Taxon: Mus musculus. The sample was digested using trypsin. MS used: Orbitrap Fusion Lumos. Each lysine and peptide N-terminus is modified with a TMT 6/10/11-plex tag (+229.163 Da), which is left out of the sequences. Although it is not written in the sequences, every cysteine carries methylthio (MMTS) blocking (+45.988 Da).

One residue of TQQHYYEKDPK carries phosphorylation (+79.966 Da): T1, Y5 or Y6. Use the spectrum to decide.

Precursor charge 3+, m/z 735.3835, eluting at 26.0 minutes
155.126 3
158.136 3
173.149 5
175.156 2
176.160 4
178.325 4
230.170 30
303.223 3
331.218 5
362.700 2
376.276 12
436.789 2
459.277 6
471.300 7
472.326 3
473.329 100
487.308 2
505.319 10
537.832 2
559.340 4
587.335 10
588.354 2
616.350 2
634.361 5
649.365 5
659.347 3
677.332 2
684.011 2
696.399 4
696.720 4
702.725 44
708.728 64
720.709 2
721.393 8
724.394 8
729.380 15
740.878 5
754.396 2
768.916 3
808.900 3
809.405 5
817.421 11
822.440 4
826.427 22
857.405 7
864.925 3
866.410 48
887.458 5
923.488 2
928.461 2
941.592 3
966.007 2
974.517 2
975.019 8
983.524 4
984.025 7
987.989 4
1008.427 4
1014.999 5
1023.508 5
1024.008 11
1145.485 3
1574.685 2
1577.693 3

The modification resides on Y6; written in full, TQQHYY[Phospho]EKDPK. y_6^2 at 659.347 and b_5 at 887.458 will fit Y6 but will not fit Y5. Compatible with b_2 at 459.277, b_3 at 587.335 and b_4 at 724.394: Y6. Not compatible: T1.

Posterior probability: 99%
Peak identities: 230.170 [whole tag]; 303.223 [a_1]; 331.218 [b_1]; 362.700 [b_4^2]; 376.276 [y_1]; 459.277 [b_2]; 473.329 [y_2]; 487.308 [internal-EK]; 537.832 [y_5^2]; 559.340 [a_3]; 587.335 [b_3]; 588.354 [y_3]; 659.347 [y_6^2]; 696.399 [a_4]; 702.725 [prec-98^3]; 724.394 [b_4]; 729.380 [prec-18^3]; 740.878 [y_7^2]; 808.900 [b_8^2]; 809.405 [y_8^2]; 857.405 [b_9-18^2]; 864.925 [y_9-17^2]; 866.410 [b_9^2]; 887.458 [b_5]; 928.461 [y_10-18^2]